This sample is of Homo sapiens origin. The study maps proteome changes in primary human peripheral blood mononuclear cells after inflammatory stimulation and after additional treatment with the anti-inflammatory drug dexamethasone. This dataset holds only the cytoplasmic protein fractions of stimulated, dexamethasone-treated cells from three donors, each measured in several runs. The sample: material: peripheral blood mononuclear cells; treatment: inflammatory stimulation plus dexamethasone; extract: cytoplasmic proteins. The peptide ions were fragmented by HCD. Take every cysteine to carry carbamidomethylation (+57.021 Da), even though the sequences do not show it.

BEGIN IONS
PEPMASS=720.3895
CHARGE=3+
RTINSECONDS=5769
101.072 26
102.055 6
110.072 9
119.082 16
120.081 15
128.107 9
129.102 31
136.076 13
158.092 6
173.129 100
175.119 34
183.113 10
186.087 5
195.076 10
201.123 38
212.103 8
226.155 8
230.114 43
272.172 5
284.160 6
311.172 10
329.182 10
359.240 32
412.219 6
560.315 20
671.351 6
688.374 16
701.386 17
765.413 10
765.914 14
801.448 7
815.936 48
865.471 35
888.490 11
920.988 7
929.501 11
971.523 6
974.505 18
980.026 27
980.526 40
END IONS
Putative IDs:
#1 TVTQVTQGTIRPAANFDAIR, 0.99
Mods: none | Monoisotopic mass: 2158.1495 Da | Bonds covered: 10 of 19 | Species: Homo sapiens | Observed mass: 2158.147 Da | Residues whose order the peaks leave open: T1-V2, G8-R11, P12-N15, F16-D17, A18-I19
Assignments: 175.119: y1, 359.240: y3, 311.172: y5++, 974.505: y9, 701.386: y13++, 765.413: y14++, 815.936: y15++, 865.471: y16++, 929.501: y17++, 980.026: y18++, 201.123: b2, 158.092: y1-NH3, 920.988: y17-NH3++, 183.113: b2-H2O, 284.160: b3-H2O, 412.219: b4-H2O, 173.129: a2, 186.087: int(QG), 212.103: int(TQ-H2O), 230.114: int(TQ), 329.182: int(VTQ), 101.072: imm Q, 120.081: imm F, 765.914: y14++ isotope, 980.526: y18++ isotope